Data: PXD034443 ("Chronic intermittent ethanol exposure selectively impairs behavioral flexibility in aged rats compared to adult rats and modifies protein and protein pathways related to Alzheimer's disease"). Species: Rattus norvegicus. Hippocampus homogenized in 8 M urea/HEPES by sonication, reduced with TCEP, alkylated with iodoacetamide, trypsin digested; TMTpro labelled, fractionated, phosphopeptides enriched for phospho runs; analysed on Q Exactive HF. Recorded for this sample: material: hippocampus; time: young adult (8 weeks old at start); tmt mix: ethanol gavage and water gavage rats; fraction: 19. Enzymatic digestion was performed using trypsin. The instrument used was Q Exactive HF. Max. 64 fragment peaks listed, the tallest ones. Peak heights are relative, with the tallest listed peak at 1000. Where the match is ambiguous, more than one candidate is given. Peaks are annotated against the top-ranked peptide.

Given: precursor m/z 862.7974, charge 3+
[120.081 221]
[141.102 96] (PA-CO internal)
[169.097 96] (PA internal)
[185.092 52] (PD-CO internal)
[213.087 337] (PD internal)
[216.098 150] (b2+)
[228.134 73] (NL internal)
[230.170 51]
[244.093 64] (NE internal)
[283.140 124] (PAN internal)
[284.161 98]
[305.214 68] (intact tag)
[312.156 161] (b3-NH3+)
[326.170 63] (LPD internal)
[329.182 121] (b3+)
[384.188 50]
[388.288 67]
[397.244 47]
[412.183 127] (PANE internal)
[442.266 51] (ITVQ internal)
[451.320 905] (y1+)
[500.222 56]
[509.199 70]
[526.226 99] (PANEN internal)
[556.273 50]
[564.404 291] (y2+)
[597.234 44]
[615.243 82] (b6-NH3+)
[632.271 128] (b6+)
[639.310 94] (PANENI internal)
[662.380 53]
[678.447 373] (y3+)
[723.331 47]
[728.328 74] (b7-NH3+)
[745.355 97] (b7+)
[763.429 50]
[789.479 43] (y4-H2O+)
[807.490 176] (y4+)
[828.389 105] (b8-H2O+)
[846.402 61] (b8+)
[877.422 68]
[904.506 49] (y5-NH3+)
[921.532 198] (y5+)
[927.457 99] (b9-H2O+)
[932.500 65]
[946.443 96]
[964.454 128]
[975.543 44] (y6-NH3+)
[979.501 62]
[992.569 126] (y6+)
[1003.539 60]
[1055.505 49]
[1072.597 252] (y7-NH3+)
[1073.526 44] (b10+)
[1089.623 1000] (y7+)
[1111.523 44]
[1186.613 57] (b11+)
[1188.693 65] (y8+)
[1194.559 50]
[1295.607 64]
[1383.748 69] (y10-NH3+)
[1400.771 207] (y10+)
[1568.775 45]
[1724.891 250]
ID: TNLDGMITVQLPDVPANENIK(tmtpro)
Confidence: 99%
Calculated monoisotopic mass: 2585.3695 Da
Mass error: +0.3 ppm
Bonds covered: 15 of 20
Protein's organism: Rattus norvegicus
Observed mass: 2585.370 Da
Order not shown by the fragments: T1-N2, D4-M6, V9-Q10, P12-D13